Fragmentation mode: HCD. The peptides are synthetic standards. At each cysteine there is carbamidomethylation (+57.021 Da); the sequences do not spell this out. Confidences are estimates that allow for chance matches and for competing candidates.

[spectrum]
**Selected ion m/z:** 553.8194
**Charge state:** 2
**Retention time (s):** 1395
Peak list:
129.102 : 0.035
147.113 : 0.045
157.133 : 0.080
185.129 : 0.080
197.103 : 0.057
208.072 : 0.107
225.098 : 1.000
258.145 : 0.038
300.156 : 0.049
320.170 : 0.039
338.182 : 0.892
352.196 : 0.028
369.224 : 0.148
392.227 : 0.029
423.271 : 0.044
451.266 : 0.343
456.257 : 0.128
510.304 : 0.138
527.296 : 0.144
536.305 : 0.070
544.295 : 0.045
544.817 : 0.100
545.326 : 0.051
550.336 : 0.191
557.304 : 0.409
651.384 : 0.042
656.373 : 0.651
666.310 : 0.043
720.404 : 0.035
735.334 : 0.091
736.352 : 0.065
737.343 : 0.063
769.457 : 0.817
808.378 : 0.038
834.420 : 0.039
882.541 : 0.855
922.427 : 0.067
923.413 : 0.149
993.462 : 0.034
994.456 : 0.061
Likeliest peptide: SHLIVTSPPR
Confidence: 99%
PTMs: none | Molecular formula: C49H83N15O14 | Monoisotopic mass: 1105.6244 Da | Error: -0.1 ppm | Intensity explained: 81% | Neutral mass: 1105.624 Da
Peaks accounted for:
mz,ion
197.103,a2
225.098,b2
320.170,b3-H2O
338.182,b3
352.196,y3-NH3
369.224,y3
423.271,a4
451.266,b4
456.257,y4
510.304,y9^2+
544.817,prec-H2O^2+
550.336,b5
557.304,y5
651.384,b6
656.373,y6
720.404,b7-H2O
769.457,y7
882.541,y8